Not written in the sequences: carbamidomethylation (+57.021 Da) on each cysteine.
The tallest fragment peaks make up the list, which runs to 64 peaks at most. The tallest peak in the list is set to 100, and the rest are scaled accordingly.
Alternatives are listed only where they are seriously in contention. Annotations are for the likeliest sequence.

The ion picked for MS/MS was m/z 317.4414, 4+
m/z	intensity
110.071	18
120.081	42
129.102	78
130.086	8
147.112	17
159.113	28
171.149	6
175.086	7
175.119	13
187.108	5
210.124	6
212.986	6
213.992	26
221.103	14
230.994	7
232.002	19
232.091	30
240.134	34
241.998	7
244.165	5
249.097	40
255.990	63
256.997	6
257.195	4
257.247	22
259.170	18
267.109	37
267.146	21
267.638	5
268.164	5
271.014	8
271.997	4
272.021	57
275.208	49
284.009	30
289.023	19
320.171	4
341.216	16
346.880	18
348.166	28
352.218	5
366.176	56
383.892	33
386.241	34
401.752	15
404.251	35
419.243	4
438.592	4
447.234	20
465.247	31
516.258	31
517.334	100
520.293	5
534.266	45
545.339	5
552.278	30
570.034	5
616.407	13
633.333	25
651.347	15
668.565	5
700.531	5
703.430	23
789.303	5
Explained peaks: immonium H 110.071 | y1-H2O 129.102 | y1-NH3 130.086 | y1 147.112 | y2-H2O 257.195 | y4++ 259.170 | y2 275.208 | y9+++ 346.880 | b3-H2O 348.166 | y6++ 352.218 | b3 366.176 | y3-H2O 386.241 | y7++ 401.752 | y3 404.251 | b4-H2O 447.234 | b4 465.247 | y4 517.334 | y5 616.407 | b6-H2O 633.333 | b6 651.347 | y6 703.430
Ranking:
1. VEHVVSVLEKK (0.99)
Mods: none; Chemical formula: C57H99N15O17; Precursor error: +1.7 ppm; Matched intensity: 44%; Protein: UDP-glucose:glycoprotein glucosyltransferase 1 (UGGT1, Q9NYU2); Residues: 586-596; Stretches of unproven order: V1-E2

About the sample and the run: The sample derives from Homo sapiens. Digestion was done with trypsin. The technique used to fragment the peptides was HCD.